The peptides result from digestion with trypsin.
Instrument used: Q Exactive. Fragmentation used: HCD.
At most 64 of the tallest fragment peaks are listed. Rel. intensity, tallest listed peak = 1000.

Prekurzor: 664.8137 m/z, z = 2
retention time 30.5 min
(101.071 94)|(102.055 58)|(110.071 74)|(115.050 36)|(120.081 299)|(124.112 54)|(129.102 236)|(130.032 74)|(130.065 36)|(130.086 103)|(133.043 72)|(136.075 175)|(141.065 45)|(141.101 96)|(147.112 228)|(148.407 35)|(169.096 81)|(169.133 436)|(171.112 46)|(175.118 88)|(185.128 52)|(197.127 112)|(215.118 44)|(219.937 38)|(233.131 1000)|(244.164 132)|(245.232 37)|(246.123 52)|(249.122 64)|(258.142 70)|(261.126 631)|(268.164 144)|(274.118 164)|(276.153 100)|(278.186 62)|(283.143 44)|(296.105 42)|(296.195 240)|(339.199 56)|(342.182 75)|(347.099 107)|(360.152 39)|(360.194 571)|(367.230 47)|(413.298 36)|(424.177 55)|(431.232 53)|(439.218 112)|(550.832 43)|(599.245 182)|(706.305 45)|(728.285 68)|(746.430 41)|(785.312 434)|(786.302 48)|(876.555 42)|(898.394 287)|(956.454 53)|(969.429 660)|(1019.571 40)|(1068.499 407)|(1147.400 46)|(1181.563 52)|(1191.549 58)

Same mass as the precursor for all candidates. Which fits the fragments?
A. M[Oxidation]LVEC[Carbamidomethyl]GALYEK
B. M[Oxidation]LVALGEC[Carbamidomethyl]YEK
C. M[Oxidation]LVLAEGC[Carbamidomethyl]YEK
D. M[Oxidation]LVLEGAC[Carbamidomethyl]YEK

Result: B, M[Oxidation]LVALGEC[Carbamidomethyl]YEK. Matching b and y ions: 7 for A, 12 for B, 9 for C and 8 for D.

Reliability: firm
Annotation: a2 = 233.131, y8 = 969.429, b2 = 261.126, b3 = 360.194, y6 = 785.312, y9 = 1068.499, y7 = 898.394, b3-CH4SO = 296.195, y1-H2O = 129.102, y1 = 147.112, y4 = 599.245, Y immonium = 136.075, y3 = 439.218, b2-CH4SO = 197.127, internal GEC[Carbamidomethyl] = 347.099, y1-NH3 = 130.086, y2 = 276.153, b3-H2O = 342.182, C(cam) immonium = 133.043, y2-H2O = 258.142, y5 = 728.285, E immonium = 102.055, b4 = 431.232, internal AL = 185.128, b4-CH4SO = 367.230, internal VA = 171.112